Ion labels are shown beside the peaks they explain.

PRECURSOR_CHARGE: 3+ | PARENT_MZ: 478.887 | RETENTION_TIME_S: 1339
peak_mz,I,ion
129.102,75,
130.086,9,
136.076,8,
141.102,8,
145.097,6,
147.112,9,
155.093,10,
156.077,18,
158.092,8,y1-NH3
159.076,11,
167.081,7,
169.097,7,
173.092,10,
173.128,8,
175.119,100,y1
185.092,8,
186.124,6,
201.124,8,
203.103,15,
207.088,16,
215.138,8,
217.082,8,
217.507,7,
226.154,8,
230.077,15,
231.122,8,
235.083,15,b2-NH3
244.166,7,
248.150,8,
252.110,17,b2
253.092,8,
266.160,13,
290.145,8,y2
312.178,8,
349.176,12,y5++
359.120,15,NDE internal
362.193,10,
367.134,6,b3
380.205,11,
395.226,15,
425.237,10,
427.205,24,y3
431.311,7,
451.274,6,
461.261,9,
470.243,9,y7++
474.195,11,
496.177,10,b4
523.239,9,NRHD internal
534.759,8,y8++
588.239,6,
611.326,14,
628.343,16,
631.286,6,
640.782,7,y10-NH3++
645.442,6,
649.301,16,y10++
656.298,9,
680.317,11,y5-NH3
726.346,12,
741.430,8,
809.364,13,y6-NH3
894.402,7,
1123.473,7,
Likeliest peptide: HNDEIENRHDR (prob. 99%)
Modifications: none
Theoretical neutral mass: 1433.6396 Da
Intensity explained: 36%
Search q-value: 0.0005
Measured neutral mass: 1433.639 Da

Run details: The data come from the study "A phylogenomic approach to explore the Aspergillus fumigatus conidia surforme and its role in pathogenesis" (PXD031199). Sample conditions: material: conidial surface peptides (trypsin shaving); medium: potato dextrose agar. The proteins were cleaved with trypsin. Spectra were acquired on Q Exactive HF.